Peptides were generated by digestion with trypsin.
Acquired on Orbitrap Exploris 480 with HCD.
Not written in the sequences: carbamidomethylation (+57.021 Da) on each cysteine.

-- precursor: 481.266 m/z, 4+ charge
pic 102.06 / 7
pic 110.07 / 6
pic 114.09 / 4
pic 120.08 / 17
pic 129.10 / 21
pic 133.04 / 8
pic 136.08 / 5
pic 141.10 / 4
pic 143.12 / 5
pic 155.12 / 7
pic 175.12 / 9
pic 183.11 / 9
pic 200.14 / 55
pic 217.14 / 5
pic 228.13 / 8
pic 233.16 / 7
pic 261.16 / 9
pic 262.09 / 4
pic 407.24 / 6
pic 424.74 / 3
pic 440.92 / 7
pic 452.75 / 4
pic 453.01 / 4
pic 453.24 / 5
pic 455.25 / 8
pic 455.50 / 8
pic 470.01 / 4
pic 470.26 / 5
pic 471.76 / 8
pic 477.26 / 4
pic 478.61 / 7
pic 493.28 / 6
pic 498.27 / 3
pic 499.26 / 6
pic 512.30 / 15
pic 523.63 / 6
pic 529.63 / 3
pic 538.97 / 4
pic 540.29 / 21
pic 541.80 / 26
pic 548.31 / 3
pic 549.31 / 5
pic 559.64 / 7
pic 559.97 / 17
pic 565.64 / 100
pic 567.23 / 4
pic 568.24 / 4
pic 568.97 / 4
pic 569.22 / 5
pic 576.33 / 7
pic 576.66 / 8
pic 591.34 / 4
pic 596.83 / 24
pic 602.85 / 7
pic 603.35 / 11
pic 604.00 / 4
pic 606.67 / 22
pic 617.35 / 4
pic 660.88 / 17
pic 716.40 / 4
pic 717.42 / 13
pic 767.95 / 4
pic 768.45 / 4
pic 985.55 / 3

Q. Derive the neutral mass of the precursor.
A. That works out to 1921.035 Da: (m/z − 1.00728) × 4.

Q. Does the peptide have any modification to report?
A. The answer is no.

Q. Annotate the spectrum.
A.
* 175.12 = y(1)
* 407.24 = y(7)²⁺
* 471.76 = y(8)²⁺
* 540.29 = y(9)²⁺
* 596.83 = y(10)²⁺
* 660.88 = y(11)²⁺
* 440.92 = y(11)³⁺
* 717.42 = y(12)²⁺
* 478.61 = y(12)³⁺
* 767.95 = y(13)²⁺
* 512.30 = y(13)³⁺
* 565.64 = y(14)³⁺
* 452.75 = y(15)⁴⁺
* 228.13 = b(2)
* 200.14 = a(2)
* 262.09 = int CT
* 102.06 = immonium E
* 110.07 = immonium H
* 133.04 = immonium C(cam)
* 453.01 = y(15)⁴⁺+i
* 768.45 = y(13)²⁺+i

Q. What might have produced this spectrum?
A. NICTLKLHENIARPSR [very high, 99%]